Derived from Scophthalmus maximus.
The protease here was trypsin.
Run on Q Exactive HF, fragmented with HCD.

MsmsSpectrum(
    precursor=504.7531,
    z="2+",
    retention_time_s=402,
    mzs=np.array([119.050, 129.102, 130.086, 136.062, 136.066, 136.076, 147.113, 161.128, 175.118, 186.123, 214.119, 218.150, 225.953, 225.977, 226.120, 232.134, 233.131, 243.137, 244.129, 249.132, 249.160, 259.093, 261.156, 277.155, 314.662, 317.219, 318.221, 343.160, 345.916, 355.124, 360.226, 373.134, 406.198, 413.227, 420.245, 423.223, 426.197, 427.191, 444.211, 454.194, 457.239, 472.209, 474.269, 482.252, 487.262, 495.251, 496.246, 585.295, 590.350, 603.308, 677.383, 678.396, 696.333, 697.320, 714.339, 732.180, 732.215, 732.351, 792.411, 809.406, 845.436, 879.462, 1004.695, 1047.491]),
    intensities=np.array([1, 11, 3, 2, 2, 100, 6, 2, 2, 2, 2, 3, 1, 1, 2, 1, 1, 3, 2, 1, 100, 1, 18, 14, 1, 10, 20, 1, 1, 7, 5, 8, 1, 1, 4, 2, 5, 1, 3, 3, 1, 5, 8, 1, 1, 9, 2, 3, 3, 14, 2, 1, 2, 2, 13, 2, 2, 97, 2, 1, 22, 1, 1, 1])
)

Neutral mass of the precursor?
1007.492 Da, i.e. (m/z − 1.00728) × 2.

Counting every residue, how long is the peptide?
It has 8 residues.

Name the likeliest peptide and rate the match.
* YIEENVNK 99%

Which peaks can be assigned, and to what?
* 129.102 = y1-H2O
* 130.086 = y1-NH3
* 136.076 = imm Y
* 147.113 = y1
* 186.123 = internal NV-CO
* 214.119 = internal NV
* 244.129 = y2-NH3
* 249.160 = a2
* 259.093 = internal EE
* 261.156 = y2
* 277.155 = b2
* 343.160 = internal ENV
* 355.124 = internal EEN-H2O
* 360.226 = y3
* 373.134 = internal EEN
* 406.198 = b3
* 423.223 = y7^2
* 457.239 = y4-NH3
* 474.269 = y4
* 496.246 = prec-NH3^2
* 585.295 = y5-H2O
* 603.308 = y5
* 714.339 = y6-H2O
* 732.351 = y6
* 845.436 = y7
Another precursor seems to contribute: QSDSGISSVK, 2+, precursor 504.25. Ions: y4 420.245, y6 590.350, y7 677.383, y8 792.411